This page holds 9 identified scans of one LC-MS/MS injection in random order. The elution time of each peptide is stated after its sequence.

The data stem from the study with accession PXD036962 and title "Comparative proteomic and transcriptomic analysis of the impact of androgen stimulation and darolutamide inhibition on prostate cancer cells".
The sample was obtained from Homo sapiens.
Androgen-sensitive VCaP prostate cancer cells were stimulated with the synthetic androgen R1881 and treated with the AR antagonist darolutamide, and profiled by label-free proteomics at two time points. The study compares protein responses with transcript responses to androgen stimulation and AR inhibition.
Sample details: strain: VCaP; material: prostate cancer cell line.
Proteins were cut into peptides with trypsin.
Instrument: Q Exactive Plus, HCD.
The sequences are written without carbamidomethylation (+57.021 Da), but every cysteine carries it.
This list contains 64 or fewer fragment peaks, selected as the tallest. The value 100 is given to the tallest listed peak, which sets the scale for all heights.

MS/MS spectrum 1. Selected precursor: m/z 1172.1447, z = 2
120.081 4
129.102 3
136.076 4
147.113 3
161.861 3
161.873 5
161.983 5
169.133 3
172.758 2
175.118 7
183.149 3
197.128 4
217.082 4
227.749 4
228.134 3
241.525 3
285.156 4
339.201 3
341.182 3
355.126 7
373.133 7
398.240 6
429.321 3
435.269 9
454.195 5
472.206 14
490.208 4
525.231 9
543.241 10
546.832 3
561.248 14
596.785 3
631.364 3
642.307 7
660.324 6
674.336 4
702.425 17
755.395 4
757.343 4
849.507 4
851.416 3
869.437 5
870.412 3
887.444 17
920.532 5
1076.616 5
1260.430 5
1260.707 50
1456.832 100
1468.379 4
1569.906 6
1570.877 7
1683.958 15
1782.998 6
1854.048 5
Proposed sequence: DTSSVAVNLPVPSGVAFPAVFLR
Probability: 99%
Peaks accounted for: 175.118 y1, 435.269 y3, 702.425 y6, 849.507 y7, 920.532 y8, 1076.616 y10, 1260.707 y12, 1456.832 y14, 1569.906 y15, 1683.958 y16, 1782.998 y17, 1854.048 y18, 217.082 b2, 490.208 b5, 561.248 b6, 660.324 b7, 887.444 b9, 373.133 b4-H2O, 472.206 b5-H2O, 543.241 b6-H2O, 642.307 b7-H2O, 757.343 b8-NH3, 869.437 b9-H2O, 870.412 b9-NH3, 169.133 int(PV-CO), 197.128 int(PV), 228.134 int(NL), 285.156 int(AVN), 341.182 int(VPSG), 398.240 int(AVNL), 120.081 immonium F
Retention time: 102.4 min

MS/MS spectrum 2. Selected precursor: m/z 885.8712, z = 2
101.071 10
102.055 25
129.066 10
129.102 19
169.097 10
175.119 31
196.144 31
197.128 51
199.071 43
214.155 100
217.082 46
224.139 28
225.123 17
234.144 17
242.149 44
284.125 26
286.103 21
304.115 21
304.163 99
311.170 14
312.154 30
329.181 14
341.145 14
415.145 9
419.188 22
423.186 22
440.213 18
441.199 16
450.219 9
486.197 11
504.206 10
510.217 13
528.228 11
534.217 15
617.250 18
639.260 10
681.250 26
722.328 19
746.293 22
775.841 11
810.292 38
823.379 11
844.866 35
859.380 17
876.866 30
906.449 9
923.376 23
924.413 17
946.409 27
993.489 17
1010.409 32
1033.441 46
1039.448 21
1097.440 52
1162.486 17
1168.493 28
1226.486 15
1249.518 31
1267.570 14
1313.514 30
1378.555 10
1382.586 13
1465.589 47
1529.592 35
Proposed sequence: QLSESESSLEM[Oxidation]DDER
Probability: 99%
Peaks accounted for: 175.119 y1, 304.163 y2, 419.188 y3, 534.217 y4, 681.250 y5, 810.292 y6, 923.376 y7, 1010.409 y8, 1097.440 y9, 1226.486 y10, 1313.514 y11, 1529.592 y13, 242.149 b2, 329.181 b3, 617.250 y5-CH4SO, 746.293 y6-CH4SO, 859.380 y7-CH4SO, 946.409 y8-CH4SO, 1033.441 y9-CH4SO, 1162.486 y10-CH4SO, 1249.518 y11-CH4SO, 1378.555 y12-CH4SO, 1465.589 y13-CH4SO, 224.139 b2-H2O, 225.123 b2-NH3, 311.170 b3-H2O, 312.154 b3-NH3, 440.213 b4-H2O, 441.199 b4-NH3, 528.228 b5-NH3, 101.071 a1, 214.155 a2, 876.866 parent-H2O²⁺, 199.071 int(SE-H2O), 217.082 int(SE), 286.103 int(SES-H2O), 304.115 int(SES), 102.055 immonium E
Retention time: 37.8 min

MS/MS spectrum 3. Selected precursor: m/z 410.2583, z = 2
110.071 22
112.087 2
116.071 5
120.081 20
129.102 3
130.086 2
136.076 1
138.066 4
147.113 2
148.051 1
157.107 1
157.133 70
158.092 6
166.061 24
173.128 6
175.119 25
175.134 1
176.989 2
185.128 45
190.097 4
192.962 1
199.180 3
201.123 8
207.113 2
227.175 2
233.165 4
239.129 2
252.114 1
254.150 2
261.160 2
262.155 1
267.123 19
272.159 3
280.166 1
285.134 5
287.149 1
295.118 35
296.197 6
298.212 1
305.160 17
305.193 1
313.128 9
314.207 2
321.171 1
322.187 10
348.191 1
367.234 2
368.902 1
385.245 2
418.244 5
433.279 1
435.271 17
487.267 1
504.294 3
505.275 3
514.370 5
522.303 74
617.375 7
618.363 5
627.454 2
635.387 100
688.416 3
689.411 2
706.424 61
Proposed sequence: LALSLFR
Probability: 90%
Peaks accounted for: 175.119 y1, 322.187 y2, 435.271 y3, 522.303 y4, 635.387 y5, 706.424 y6, 185.128 b2, 298.212 b3, 385.245 b4, 157.107 y1-H2O, 158.092 y1-NH3, 305.160 y2-NH3, 418.244 y3-NH3, 504.294 y4-H2O, 505.275 y4-NH3, 617.375 y5-H2O, 618.363 y5-NH3, 688.416 y6-H2O, 367.234 b4-H2O, 157.133 a2, 173.128 int(LS-CO), 201.123 int(LS), 233.165 int(LF-CO), 254.150 int(ALS-H2O), 261.160 int(LF), 272.159 int(ALS), 296.197 int(LSL-H2O), 314.207 int(LSL), 348.191 int(SLF), 112.087 immonium R-NH3, 120.081 immonium F
Retention time: 73.5 min

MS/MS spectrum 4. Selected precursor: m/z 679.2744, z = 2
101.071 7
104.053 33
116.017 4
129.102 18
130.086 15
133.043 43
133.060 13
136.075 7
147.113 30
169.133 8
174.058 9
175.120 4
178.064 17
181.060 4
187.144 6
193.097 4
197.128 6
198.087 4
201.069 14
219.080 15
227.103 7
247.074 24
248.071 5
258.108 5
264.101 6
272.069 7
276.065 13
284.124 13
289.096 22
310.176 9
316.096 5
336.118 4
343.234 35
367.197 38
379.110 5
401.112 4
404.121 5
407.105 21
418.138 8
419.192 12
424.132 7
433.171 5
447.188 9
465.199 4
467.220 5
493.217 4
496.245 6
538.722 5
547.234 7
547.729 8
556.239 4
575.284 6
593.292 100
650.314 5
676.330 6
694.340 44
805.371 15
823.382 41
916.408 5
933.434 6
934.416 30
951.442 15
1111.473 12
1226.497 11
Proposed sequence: MDCQETPEGYK
Probability: 99%
Peaks accounted for: 147.113 y1, 310.176 y2, 367.197 y3, 496.245 y4, 593.292 y5, 694.340 y6, 823.382 y7, 951.442 y8, 1111.473 y9, 556.239 y9²⁺, 1226.497 y10, 247.074 b2, 407.105 b3, 129.102 y1-H2O, 130.086 y1-NH3, 575.284 y5-H2O, 676.330 y6-H2O, 805.371 y7-H2O, 933.434 y8-H2O, 934.416 y8-NH3, 467.220 y8-H2O²⁺, 547.234 y9-H2O²⁺, 547.729 y9-NH3²⁺, 219.080 a2, 379.110 a3, 227.103 int(PE), 248.071 int(DC-CO), 258.108 int(QE), 276.065 int(DC), 284.124 int(PEG), 289.096 int(CQ), 404.121 int(DCQ), 418.138 int(CQE), 447.188 int(PEGY), 101.071 immonium Q, 104.053 immonium M, 133.043 immonium C(cam), 136.075 immonium Y
Retention time: 29.3 min

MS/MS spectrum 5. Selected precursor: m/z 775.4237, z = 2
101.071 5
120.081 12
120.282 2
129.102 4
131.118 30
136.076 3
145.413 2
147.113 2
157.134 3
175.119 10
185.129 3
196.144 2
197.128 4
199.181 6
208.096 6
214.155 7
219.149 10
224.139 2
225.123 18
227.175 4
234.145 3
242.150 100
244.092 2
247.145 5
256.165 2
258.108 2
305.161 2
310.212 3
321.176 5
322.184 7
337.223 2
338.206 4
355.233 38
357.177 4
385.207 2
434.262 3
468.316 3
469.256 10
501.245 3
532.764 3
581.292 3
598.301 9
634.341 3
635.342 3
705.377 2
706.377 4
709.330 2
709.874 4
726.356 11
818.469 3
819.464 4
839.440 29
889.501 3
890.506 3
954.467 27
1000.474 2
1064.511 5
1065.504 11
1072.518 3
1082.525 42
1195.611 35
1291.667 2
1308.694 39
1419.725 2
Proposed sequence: LQLLQDLQEFFR
Probability: 99%
Peaks accounted for: 175.119 y1, 322.184 y2, 469.256 y3, 598.301 y4, 726.356 y5, 839.440 y6, 954.467 y7, 1082.525 y8, 1195.611 y9, 1308.694 y10, 242.150 b2, 355.233 b3, 468.316 b4, 305.161 y2-NH3, 709.330 y5-NH3, 1064.511 y8-H2O, 1065.504 y8-NH3, 532.764 y8-H2O²⁺, 1291.667 y10-NH3, 1419.725 y11-NH3, 709.874 y11-H2O²⁺, 224.139 b2-H2O, 225.123 b2-NH3, 337.223 b3-H2O, 338.206 b3-NH3, 214.155 a2, 199.181 int(LL-CO), 227.175 int(LL), 244.092 int(QD), 258.108 int(QE), 357.177 int(LQD), 101.071 immonium Q, 120.081 immonium F
Retention time: 109.9 min

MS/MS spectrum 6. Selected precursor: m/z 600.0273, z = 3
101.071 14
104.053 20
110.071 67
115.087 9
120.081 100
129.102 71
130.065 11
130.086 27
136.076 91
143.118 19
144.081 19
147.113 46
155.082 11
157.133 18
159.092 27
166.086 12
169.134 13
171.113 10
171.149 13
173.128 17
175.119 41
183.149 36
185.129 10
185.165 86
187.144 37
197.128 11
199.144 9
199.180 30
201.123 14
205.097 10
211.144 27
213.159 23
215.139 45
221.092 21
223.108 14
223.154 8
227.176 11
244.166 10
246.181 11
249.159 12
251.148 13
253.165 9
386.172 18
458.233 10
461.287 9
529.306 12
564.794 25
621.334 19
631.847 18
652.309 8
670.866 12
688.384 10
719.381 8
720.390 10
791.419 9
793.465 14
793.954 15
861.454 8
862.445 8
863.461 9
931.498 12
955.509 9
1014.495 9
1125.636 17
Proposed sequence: VLPILHGLGTDSHLVVK
Probability: 99%
Peaks accounted for: 147.113 y1, 246.181 y2, 173.128 y3²⁺, 955.509 y9, 1125.636 y11, 631.847 y12²⁺, 688.384 y13²⁺, 793.465 y15²⁺, 529.306 y15³⁺, 213.159 b2, 670.866 b13²⁺, 129.102 y1-H2O, 130.086 y1-NH3, 185.165 a2, 461.287 int(PILH), 110.071 immonium H
Retention time: 67.8 min

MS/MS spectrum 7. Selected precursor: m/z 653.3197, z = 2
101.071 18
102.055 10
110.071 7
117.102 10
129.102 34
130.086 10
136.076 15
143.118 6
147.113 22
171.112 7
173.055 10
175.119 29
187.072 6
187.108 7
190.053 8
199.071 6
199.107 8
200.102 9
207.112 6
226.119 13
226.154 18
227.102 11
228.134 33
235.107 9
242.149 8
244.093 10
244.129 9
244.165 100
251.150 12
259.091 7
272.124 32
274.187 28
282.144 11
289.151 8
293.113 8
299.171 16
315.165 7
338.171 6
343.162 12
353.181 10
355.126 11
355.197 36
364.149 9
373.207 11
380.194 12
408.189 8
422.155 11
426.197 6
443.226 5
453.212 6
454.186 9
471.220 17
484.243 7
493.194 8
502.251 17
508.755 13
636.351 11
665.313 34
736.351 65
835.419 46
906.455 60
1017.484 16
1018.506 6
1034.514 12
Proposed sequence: GDVQAVAYEEPK
Probability: 99%
Peaks accounted for: 147.113 y1, 244.165 y2, 373.207 y3, 502.251 y4, 665.313 y5, 736.351 y6, 835.419 y7, 906.455 y8, 1034.514 y9, 173.055 b2, 272.124 b3, 471.220 b5, 129.102 y1-H2O, 130.086 y1-NH3, 226.154 y2-H2O, 355.197 y3-H2O, 484.243 y4-H2O, 1017.484 y9-NH3, 508.755 y9-H2O²⁺, 453.212 b5-H2O, 244.129 a3, 443.226 a5, 143.118 int(AV-CO), 171.112 int(AV), 199.107 int(EP-CO), 200.102 int(QA), 207.112 int(AY-CO), 227.102 int(EP), 228.134 int(VQ), 235.107 int(AY), 242.149 int(AVA), 259.091 int(EE), 293.113 int(YE), 299.171 int(VQA), 343.162 int(DVQ), 364.149 int(AYE), 422.155 int(YEE), 493.194 int(AYEE), 101.071 immonium Q, 102.055 immonium E, 136.076 immonium Y
Retention time: 39.0 min

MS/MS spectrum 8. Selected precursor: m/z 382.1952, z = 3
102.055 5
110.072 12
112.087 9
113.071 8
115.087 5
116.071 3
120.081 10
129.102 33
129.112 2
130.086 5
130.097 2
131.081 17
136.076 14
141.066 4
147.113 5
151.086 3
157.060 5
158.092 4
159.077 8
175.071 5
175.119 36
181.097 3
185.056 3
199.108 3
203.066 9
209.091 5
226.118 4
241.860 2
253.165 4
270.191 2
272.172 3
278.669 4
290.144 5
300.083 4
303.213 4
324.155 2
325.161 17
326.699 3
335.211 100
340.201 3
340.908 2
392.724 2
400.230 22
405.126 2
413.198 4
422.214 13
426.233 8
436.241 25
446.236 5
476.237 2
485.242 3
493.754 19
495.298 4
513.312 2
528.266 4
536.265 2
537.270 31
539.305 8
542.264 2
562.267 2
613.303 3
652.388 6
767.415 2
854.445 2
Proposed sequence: ASDSDIRPQR
Probability: 99%
Peaks accounted for: 175.119 y1, 400.230 y3, 278.669 y4²⁺, 335.211 y5²⁺, 392.724 y6²⁺, 436.241 y7²⁺, 493.754 y8²⁺, 537.270 y9²⁺, 159.077 b2, 158.092 y1-NH3, 539.305 y4-NH3, 652.388 y5-NH3, 326.699 y5-NH3²⁺, 767.415 y6-NH3, 854.445 y7-NH3, 485.242 y8-NH3²⁺, 528.266 y9-H2O²⁺, 141.066 b2-H2O, 131.081 a2, 175.071 int(SD-CO), 185.056 int(SD-H2O), 203.066 int(SD), 226.118 int(PQ), 270.191 int(IR), 405.126 int(SDSD), 112.087 immonium R-NH3, 129.112 immonium R
Retention time: 19.8 min

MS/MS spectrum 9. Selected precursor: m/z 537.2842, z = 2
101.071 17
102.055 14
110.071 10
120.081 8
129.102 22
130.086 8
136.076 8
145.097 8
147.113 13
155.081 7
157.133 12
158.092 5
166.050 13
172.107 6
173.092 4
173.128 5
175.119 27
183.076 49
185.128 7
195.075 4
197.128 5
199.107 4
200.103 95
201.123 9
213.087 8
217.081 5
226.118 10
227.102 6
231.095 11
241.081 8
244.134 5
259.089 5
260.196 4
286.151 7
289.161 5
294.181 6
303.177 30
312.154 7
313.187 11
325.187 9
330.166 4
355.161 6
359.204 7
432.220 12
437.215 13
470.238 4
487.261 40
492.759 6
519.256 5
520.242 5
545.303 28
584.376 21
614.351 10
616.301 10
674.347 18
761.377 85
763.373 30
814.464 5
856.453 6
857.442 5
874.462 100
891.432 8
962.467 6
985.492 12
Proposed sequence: AQLSEIEQR
Probability: 99%
Peaks accounted for: 175.119 y1, 303.177 y2, 432.220 y3, 545.303 y4, 674.347 y5, 761.377 y6, 874.462 y7, 200.103 b2, 313.187 b3, 158.092 y1-NH3, 286.151 y2-NH3, 856.453 y7-H2O, 857.442 y7-NH3, 985.492 y8-NH3, 492.759 y8-H2O²⁺, 183.076 b2-NH3, 172.107 a2, 173.128 int(LS-CO), 201.123 int(LS), 217.081 int(SE), 312.154 int(LSE-H2O), 330.166 int(LSE), 101.071 immonium Q, 102.055 immonium E
Retention time: 36.5 min